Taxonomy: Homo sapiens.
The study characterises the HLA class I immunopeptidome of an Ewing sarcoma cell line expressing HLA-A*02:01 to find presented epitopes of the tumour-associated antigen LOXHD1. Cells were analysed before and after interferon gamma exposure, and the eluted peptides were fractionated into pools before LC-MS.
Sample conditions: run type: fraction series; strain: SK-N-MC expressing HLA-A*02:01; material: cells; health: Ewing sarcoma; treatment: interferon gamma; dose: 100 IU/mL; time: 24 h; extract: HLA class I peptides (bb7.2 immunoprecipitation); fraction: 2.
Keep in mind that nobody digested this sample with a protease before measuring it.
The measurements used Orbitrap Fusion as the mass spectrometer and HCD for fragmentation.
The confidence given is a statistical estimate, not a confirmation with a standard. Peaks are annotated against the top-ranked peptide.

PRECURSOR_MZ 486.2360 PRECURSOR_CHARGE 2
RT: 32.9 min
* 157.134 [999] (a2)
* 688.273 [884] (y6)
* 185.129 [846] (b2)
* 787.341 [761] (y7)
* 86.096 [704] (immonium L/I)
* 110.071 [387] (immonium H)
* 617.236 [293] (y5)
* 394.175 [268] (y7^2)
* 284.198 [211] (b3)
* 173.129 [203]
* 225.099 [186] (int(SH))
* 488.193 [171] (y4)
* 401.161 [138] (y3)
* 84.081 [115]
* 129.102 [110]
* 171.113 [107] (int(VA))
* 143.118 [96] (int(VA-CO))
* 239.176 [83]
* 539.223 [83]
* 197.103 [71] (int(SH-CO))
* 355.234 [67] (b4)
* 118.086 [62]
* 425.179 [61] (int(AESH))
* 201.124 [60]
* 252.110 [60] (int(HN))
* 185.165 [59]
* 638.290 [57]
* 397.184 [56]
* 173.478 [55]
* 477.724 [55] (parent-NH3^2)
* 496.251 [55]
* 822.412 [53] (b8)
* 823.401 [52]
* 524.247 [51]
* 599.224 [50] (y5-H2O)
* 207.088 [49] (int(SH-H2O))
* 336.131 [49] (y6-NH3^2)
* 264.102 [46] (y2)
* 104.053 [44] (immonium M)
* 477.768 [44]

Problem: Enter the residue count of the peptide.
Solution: Number of residues: 9.

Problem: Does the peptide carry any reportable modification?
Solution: No, none to report.

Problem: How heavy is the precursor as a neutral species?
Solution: That works out to 970.457 Da: (m/z − 1.00728) × 2.

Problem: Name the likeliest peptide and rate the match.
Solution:
* ALVAESHNM: confident, 99%

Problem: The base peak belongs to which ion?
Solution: It is a2 at m/z 157.134: the first 2 residues (AL), charge 1+, minus CO.

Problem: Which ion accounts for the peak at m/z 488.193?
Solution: The ion y4 accounts for m/z 488.193: the last 4 residues (SHNM), charge 1+.

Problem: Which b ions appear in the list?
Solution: b2, b3, b4 and b8.